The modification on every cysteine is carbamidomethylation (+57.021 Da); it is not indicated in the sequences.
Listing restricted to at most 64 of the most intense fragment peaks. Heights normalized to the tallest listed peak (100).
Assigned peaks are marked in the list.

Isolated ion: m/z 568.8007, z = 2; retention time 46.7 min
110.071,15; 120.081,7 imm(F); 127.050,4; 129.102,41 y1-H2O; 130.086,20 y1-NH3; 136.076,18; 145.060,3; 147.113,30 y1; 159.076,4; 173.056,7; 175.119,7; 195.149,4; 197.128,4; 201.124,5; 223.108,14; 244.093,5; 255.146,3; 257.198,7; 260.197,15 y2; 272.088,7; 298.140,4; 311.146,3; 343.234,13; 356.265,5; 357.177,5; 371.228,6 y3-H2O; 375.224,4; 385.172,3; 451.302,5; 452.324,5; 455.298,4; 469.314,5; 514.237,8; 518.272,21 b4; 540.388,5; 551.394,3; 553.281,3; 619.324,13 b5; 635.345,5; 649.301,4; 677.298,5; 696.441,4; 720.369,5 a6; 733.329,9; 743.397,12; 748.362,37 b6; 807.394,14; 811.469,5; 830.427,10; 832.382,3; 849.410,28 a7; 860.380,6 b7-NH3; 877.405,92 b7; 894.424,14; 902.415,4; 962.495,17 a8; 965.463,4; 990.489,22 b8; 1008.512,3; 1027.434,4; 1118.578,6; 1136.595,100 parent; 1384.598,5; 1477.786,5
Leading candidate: RVFDTEELK
Posterior probability: 99%
Theoretical neutral mass: 1135.5873 Da; Precursor neutral mass: 1135.587 Da; Order not shown by the fragments: R1-D4

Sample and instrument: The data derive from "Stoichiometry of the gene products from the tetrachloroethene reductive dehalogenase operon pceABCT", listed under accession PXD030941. Digestion of the proteins employed trypsin. Tandem mass spectra were obtained on Orbitrap Exploris 480.